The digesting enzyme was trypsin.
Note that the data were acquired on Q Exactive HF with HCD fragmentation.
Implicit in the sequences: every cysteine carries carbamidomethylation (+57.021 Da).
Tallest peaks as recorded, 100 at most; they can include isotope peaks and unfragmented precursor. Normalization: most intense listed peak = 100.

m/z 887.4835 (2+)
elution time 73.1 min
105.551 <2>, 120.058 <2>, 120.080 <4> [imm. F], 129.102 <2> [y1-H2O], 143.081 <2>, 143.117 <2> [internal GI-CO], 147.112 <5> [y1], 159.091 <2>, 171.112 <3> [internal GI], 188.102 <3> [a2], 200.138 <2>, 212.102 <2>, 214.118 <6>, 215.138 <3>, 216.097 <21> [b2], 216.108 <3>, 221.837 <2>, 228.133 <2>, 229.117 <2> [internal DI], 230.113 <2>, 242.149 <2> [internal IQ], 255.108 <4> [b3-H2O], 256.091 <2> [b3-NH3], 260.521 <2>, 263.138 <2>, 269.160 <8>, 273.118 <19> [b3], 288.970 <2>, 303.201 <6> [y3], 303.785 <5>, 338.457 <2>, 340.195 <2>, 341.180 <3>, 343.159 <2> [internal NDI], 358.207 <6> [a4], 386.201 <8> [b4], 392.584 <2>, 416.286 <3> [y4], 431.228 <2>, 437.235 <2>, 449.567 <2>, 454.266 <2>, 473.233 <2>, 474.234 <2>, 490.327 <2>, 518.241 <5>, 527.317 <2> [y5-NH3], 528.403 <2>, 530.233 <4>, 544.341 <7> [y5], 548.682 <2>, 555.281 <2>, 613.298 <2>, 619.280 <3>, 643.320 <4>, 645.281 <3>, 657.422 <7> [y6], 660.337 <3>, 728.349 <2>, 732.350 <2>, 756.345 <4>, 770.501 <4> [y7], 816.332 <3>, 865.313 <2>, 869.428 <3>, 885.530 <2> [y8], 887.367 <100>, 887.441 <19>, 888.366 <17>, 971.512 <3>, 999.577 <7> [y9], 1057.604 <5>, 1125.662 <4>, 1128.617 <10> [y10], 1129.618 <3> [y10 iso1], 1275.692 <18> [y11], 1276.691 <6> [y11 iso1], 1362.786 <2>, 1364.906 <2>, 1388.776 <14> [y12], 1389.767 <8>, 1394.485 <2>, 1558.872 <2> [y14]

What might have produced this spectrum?
NTGILFENDIIQIGVK (confidence 90%)

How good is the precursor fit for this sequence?
The theoretical m/z is 887.4909, which gives an error of -8.3 ppm.

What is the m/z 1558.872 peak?
mz=1558.872; ion=y14; description=the last 14 residues (GILFENDIIQIGVK), charge 1+

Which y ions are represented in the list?
y1, y3, y4, y5, y6, y7, y8, y9, y10, y11, y12 and y14.